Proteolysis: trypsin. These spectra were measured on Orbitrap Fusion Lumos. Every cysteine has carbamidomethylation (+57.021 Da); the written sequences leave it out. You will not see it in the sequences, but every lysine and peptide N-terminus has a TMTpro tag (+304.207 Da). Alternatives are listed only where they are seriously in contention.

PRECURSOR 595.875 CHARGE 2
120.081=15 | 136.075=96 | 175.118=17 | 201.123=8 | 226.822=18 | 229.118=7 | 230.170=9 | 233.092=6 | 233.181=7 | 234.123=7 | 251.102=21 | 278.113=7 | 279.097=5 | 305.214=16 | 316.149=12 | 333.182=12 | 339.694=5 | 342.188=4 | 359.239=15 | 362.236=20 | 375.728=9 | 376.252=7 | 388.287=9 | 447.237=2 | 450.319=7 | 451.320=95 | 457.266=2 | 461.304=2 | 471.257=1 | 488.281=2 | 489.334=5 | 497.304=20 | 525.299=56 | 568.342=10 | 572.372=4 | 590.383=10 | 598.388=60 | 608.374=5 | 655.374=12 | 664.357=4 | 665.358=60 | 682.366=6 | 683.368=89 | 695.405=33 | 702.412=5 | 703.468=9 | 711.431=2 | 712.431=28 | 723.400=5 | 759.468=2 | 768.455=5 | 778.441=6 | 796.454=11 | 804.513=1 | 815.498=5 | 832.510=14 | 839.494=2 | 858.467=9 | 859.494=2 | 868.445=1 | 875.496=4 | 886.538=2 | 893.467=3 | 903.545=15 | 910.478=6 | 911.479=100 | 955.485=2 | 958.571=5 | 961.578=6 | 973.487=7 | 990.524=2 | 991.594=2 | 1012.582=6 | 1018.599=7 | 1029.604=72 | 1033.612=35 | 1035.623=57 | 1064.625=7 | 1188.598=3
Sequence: ALTLEALR
Confidence: very likely, 90%
PTMs: only the fixed ones
Formula: C47[13C]7H96N12[15N]2O15
Intensity explained: 10%
Bonds covered: 7 of 7
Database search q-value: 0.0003
Measured neutral mass: 1189.735 Da
Stretches of unproven order: none
What each peak is:
ion	m/z
y1	175.118
intact tag	305.214
y3	359.239
b6	903.545
b5	832.510
b3	590.383
b4	703.468
b1	376.252
b2	489.334
y7	815.498
y6	702.412
b3-H2O	572.372
y4	488.281
y4-NH3	471.257
a5	804.513